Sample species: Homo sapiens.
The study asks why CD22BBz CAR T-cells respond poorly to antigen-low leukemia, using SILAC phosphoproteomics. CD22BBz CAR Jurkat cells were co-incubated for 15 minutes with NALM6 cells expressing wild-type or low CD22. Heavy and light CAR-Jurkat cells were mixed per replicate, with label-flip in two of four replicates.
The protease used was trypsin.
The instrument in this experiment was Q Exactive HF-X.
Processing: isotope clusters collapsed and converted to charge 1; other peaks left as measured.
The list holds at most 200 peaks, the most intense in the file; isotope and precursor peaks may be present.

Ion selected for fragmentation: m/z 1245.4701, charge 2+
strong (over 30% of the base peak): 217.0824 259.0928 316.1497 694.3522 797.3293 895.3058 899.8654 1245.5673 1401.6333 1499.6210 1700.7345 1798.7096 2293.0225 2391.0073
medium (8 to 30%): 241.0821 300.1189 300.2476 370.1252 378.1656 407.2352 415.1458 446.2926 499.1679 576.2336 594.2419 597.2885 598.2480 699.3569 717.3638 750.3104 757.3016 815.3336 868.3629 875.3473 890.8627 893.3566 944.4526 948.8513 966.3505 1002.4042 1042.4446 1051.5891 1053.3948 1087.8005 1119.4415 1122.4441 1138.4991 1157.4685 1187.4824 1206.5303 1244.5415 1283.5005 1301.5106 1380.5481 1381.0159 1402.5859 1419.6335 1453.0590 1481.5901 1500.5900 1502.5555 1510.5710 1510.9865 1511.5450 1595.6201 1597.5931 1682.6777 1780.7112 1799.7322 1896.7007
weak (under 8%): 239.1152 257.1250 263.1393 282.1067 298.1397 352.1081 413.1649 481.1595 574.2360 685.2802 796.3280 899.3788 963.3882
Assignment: SEVYDPSDPTGSDSSAPGS(ph)S(ph)PER(+6), high, 99%
Modifications: phosphorylation on S19, phosphorylation on S20 and a heavy SILAC label on R23 | Molecular formula: C88[13C]6H144N26O49P2 | Matched intensity: 41% | Bond coverage: 9 of 22 | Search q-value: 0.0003 | Taxon: Homo sapiens | Stretches of unproven order: S1-E2, Y4-D5, P6-D8, P9-S14, P17-S19, P21-R23
Peak annotations:
b2+: 217.0824
int(DPS-H2O): 282.1067
b3-H2O+: 298.1397
int(DPS): 300.1189
b3+: 316.1497
int(VYD): 378.1656
y3+: 407.2352
int(DPSD): 415.1458
y4+: 574.2360
b5-H2O+: 576.2336
b5+: 594.2419
y15-H3PO4++: 750.3104
y7-H3PO4+: 797.3293
y8-H3PO4+: 868.3629
b8-H2O+: 875.3473
b8+: 893.3566
y7+: 895.3058
y18-H3PO4++: 899.8654
y18++: 948.8513
y8+: 966.3505
y10-H3PO4+: 1042.4446
y9+: 1053.3948
y11-H3PO4+: 1157.4685
y13-H3PO4+: 1301.5106
y15-H3PO4+: 1499.6210
b16+: 1595.6201
y15+: 1597.5931
y18-H3PO4+: 1798.7096
y18+: 1896.7007